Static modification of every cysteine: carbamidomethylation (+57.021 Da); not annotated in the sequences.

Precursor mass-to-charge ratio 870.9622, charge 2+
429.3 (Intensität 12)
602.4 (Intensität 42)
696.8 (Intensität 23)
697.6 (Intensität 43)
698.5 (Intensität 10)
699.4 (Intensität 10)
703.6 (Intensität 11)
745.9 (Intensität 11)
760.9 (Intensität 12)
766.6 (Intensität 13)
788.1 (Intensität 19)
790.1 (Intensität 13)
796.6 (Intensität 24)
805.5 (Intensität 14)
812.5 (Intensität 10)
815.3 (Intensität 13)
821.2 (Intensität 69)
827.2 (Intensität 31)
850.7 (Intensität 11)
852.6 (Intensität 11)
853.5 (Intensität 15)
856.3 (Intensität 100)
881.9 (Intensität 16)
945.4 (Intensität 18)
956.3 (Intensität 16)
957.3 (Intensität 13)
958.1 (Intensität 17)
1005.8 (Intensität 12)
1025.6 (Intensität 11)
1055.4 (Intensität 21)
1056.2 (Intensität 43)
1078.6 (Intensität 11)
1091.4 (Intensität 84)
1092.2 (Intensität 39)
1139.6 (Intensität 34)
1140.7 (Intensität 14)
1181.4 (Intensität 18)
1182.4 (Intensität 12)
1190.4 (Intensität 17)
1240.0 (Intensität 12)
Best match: IVKVQDINDNPPEFL
Posterior probability: 0.90
Molecular formula: C79H125N19O25 | Calculated mass: 1739.9094 Da | Share of listed intensity explained: 17% | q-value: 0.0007 | Source protein: Cadherin-11 (CDH11, P55287) | Organism: Homo sapiens | Order not fixed by the main ion series: I1-I7, N8-D9, P11-L15
Fragment ions:
602.4  y5
796.6  b7
805.5  b14(2+) or y14-18(2+)
945.4  y8
1025.6  b9
1139.6  b10
1140.7  b10+i

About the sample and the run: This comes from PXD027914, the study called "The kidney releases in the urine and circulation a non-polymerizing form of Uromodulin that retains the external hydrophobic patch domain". Organism: Homo sapiens. Conditions of this sample: method: Orbitrap Fusion Lumos, chymotrypsin digest, CID. Proteolytic enzyme: chymotrypsin. Ion dissociation was performed by CID. Fragment tolerance: 0.5 m/z.